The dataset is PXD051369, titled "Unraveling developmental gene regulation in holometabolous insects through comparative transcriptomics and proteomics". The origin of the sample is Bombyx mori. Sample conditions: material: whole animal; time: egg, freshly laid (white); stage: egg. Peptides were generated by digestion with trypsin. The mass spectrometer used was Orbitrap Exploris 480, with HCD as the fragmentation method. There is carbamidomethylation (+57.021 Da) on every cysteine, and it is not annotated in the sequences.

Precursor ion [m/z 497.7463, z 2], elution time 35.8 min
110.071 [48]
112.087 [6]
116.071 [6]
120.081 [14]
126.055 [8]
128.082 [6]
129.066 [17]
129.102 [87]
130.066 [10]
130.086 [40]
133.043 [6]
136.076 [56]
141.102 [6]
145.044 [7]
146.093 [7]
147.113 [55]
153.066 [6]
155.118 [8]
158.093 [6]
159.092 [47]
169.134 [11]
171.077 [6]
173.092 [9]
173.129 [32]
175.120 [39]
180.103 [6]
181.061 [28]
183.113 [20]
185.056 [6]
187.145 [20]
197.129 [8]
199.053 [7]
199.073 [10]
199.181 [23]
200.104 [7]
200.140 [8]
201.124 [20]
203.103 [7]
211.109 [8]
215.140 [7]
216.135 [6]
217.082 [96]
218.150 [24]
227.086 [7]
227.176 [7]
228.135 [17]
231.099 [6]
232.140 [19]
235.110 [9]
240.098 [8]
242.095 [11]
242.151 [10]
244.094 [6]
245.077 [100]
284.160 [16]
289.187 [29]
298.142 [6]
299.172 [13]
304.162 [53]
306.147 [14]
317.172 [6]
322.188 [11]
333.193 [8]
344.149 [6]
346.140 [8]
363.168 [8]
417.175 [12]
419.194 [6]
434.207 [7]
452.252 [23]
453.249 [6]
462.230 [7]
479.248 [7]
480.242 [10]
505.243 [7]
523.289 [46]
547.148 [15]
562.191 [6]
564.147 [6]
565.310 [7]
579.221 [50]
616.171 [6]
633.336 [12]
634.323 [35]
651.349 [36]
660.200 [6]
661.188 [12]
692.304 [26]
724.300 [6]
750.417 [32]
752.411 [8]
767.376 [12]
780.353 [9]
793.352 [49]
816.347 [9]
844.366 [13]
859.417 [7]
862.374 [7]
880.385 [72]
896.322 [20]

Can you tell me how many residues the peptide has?
It has 9 residues.

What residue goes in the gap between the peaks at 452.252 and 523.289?
The residue mass of alanine (A) is 71.037, which matches the gap of 71.037.

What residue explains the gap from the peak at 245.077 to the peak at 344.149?
It works out to 99.072, which fits valine (V) (residue mass 99.068).

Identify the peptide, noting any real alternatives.
#1 DEVQAYAAK, 99%

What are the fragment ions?
| m/z | ion |
|---|---|
| 129.102 | y1-H2O |
| 130.086 | y1-NH3 |
| 136.076 | immonium Y |
| 147.113 | y1 |
| 200.140 | y2-H2O |
| 201.124 | y2-NH3 |
| 217.082 | a2 |
| 218.150 | y2 |
| 245.077 | b2 |
| 289.187 | y3 |
| 299.172 | internal VQA |
| 306.147 | internal AYA |
| 344.149 | b3 |
| 363.168 | internal QAY |
| 434.207 | internal QAYA |
| 452.252 | y4 |
| 523.289 | y5 |
| 634.323 | y6-NH3 |
| 651.349 | y6 |
| 750.417 | y7 |

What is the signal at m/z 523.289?
The peak at m/z 523.289 is assigned to y5, which represents the last 5 residues (AYAAK), charge 1+.

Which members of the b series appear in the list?
b2 and b3.

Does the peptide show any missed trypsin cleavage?
Missed cleavages: none.

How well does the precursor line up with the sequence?
Taking 497.7456 as the calculated m/z, the error equals +1.3 ppm.